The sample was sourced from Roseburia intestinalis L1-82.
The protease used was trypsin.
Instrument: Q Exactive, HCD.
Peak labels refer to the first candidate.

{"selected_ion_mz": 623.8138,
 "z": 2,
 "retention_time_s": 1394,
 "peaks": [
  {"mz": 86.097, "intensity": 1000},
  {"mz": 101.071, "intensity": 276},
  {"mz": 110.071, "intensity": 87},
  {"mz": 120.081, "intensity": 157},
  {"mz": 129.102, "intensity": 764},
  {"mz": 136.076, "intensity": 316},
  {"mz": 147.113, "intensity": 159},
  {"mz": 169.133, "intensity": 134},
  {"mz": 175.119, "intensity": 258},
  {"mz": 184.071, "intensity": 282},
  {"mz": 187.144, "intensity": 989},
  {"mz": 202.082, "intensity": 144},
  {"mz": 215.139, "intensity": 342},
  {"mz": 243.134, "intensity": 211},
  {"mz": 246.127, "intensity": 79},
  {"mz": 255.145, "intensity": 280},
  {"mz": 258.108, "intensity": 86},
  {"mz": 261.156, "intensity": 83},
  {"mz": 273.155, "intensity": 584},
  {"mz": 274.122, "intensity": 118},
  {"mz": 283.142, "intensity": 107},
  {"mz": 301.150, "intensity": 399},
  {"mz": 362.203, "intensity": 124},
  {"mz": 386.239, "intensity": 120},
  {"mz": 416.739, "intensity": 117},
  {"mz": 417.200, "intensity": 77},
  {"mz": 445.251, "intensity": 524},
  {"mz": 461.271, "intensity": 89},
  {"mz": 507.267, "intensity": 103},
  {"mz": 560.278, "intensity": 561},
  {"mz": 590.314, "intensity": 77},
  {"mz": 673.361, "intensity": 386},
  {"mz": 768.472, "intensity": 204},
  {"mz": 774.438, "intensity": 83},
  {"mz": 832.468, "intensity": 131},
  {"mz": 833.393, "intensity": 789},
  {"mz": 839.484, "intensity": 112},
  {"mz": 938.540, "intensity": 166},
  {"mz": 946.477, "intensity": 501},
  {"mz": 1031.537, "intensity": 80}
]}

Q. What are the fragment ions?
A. 86.097 [immonium L/I] | 175.119 [y1] | 184.071 [b3-H2O] | 202.082 [b3] | 246.127 [internal IC(cam)-CO] | 273.155 [a4] | 274.122 [internal IC(cam)] | 283.142 [b4-H2O] | 301.150 [b4] | 417.200 [y8++] | 445.251 [y5] | 560.278 [y6] | 673.361 [y7] | 833.393 [y8] | 946.477 [y9]

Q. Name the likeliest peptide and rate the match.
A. GSGVIC(cam)LN(deam)GAAAR
Confidence in the match: 0.99

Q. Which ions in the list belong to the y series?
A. y1, y5, y6, y7, y8 and y9.

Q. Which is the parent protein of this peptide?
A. Aspartate 1-decarboxylase (panD, A0AAQ2UB08), residues 65 to 77.

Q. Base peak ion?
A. You are looking at immonium L/I at m/z 86.097, which corresponds to the immonium ion of leucine or isoleucine.